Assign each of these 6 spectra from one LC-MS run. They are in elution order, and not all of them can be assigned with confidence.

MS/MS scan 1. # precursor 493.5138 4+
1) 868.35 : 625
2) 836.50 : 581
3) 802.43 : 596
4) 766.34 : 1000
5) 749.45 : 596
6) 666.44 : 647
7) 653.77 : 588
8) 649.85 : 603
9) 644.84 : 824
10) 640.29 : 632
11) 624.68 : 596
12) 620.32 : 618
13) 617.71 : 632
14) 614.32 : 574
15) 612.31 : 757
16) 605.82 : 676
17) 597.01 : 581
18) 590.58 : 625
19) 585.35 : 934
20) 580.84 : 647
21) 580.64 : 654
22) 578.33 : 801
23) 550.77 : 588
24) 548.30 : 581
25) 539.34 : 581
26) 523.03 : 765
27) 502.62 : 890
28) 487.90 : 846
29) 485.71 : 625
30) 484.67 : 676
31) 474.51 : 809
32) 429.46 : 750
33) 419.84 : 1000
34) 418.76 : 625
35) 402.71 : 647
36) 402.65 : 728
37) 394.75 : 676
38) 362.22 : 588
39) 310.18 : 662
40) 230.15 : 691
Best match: ITKQEYDEAGPSIVHRK
Certainty: 60%
Other candidates: none in contention
Peak labels: 539.34 y4, 836.50 y7, 418.76 y7^2

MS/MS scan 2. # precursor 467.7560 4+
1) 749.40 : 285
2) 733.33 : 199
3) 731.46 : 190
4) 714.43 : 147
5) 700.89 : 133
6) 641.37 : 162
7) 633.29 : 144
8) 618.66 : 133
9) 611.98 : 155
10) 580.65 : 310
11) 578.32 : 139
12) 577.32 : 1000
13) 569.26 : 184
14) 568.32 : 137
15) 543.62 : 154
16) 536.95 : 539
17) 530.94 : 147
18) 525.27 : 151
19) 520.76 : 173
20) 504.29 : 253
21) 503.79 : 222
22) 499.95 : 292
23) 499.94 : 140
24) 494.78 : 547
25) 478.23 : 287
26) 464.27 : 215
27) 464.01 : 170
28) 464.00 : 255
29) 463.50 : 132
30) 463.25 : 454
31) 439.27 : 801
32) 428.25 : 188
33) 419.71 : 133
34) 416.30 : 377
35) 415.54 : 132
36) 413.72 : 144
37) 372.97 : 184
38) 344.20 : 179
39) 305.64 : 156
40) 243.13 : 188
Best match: QLETDKFEFGEKLKR
Certainty: 99%
Other candidates: none in contention
Molecular formula: C84H134N22O26
Calculated mass: 1866.9840 Da
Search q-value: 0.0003
Protein match: Troponin T, fast skeletal muscle (Tnnt3, Q9QZ47)
Residues whose order the peaks leave open: L2-E3, T4-D5, F9-K12, L13-R15
Peak labels: 416.30 y3, 439.27 y7^2, 503.79 y8^2, 577.32 y9^2, 641.37 y10^2, 749.40 y12^2, 499.94 y12^3, 580.65 y14^3, 494.78 y8-H2O^2, 568.32 y9-H2O^2, 569.26 b5-H2O, 463.25 precursor-H2O^4, 463.50 precursor-NH3^4, 243.13 LE internal, 428.25 GEKL internal, 504.29 y8^2+i

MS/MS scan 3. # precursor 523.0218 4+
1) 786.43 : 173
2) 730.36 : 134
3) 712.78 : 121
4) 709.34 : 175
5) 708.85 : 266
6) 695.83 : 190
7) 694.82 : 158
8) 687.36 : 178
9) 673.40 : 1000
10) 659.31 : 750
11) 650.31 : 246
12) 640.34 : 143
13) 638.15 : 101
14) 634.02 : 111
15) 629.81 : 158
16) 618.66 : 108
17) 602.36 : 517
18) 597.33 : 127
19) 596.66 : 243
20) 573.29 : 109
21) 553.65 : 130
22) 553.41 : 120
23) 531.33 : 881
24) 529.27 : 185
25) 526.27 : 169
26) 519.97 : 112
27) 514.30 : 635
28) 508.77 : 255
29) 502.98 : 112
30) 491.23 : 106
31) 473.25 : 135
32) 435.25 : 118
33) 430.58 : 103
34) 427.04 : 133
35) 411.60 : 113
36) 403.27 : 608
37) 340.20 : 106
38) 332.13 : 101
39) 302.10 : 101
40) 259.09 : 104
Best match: GDEETVRKAMEAVAAQGKAK
Certainty: 90%
Other candidates: none in contention
Molecular formula: C86H149N27O31S
Calculated mass: 2088.0634 Da
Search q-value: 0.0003
Protein match: Phosphoglycerate mutase 2 (Pgam2, O70250)
Residues whose order the peaks leave open: D2-E3, V6-A12, G17-K20
Peak labels: 403.27 y4, 531.33 y5, 602.36 y6, 673.40 y7, 519.97 y15^3, 553.65 y16^3, 596.66 y17^3, 508.77 y19^4, 302.10 b3, 659.31 b12^2, 708.85 b13^2, 514.30 y5-NH3, 650.31 b12-H2O^2, 259.09 EE internal, 332.13 AME internal

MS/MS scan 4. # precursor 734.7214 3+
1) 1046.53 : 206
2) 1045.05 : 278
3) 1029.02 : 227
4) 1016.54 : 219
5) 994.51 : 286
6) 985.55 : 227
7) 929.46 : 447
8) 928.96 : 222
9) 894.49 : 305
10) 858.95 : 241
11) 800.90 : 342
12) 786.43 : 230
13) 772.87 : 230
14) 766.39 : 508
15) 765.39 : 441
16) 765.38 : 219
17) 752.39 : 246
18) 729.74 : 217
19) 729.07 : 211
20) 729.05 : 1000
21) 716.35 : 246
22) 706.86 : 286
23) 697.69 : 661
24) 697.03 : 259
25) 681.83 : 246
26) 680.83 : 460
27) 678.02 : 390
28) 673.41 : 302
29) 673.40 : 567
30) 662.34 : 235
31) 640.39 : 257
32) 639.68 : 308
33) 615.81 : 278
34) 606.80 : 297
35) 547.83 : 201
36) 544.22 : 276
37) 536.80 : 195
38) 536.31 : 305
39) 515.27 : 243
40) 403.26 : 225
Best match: LGDEETVRKAMEAVAAQGKAK
Certainty: 90%
Other candidates: none in contention
Molecular formula: C92H160N28O32S
Calculated mass: 2201.1474 Da
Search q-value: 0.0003
Protein match: Phosphoglycerate mutase 2 (Pgam2, O70250)
Residues whose order the peaks leave open: T6-M11, E12-V14, A16-Q17, K19-K21
Peak labels: 403.26 y4, 673.40 y7, 894.49 y17^2, 639.68 y18^3, 1016.54 y19^2, 678.02 y19^3, 1045.05 y20^2, 697.03 y20^3, 544.22 b5, 615.81 b11^2, 765.39 b14^2, 800.90 b15^2, 928.96 b18^2, 606.80 b11-H2O^2, 729.05 precursor-NH3^3, 929.46 b18^2+i

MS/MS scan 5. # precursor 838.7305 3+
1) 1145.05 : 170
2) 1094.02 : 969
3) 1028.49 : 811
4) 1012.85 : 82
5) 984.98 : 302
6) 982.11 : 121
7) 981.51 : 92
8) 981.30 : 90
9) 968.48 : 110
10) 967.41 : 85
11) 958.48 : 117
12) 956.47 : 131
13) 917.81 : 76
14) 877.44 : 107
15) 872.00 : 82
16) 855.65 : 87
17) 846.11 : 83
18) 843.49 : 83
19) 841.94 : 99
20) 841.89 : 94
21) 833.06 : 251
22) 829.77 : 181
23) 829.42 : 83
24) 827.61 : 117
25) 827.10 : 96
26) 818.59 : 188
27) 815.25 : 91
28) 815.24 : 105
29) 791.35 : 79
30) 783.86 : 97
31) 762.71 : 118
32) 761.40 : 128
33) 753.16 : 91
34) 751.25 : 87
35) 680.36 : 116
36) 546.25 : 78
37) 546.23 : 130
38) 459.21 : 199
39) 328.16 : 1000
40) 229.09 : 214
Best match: NNVMSGGTTMYPGIADRMQKEIT
Certainty: 90%
Other candidates: none in contention
Molecular formula: C104H172N30O36S3
Calculated mass: 2513.1713 Da
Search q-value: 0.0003
Protein match: Actin, alpha skeletal muscle (Acta1, P68134)
Residues whose order the peaks leave open: G7-T8, T9-M10, Y11-T23
Peak labels: 761.40 y13^2, 877.44 y15^2, 956.47 y17^2, 984.98 y18^2, 1028.49 y19^2, 1094.02 y20^2, 762.71 y21^3, 229.09 b2, 328.16 b3, 459.21 b4, 546.23 b5, 833.06 precursor-NH3^3

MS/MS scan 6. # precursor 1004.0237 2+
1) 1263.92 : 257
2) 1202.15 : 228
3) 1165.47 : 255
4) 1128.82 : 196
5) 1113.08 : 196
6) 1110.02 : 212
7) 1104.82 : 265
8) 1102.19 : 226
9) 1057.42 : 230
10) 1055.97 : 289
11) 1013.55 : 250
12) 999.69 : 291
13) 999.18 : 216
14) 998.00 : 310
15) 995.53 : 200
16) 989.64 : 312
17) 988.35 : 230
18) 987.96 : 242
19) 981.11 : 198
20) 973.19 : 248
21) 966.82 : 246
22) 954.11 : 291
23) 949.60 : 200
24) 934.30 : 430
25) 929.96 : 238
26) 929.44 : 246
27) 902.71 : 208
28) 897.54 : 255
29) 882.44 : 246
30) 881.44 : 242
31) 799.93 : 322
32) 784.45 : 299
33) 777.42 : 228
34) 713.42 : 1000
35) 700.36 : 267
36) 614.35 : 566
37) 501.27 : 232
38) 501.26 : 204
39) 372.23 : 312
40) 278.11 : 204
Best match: SGKVEIVAINDPFIDLNY
Certainty: 90%
Other candidates: none in contention
Molecular formula: C92H143N21O29
Calculated mass: 2006.0361 Da
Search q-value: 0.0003
Residues whose order the peaks leave open: S1-V4, N10-D11, P12-D15, L16-Y18
Peak labels: 881.44 y7, 372.23 b4, 501.27 b5, 614.35 b6, 713.42 b7, 784.45 b8, 897.54 b9, 799.93 b15^2, 995.53 precursor-NH3^2, 700.36 PFIDLN internal, 882.44 y7+i

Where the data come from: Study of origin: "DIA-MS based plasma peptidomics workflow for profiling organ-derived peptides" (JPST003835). The biological material was derived from Mus musculus. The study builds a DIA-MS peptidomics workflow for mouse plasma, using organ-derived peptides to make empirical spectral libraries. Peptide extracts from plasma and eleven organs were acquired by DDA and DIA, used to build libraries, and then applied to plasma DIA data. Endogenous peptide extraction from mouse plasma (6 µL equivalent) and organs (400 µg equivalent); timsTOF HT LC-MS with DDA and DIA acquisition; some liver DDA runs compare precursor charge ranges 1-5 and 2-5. Sample conditions: material: muscle; extract: endogenous peptide extract. Protease digestion: not performed. Measurements were performed with timsTOF HT as the instrument.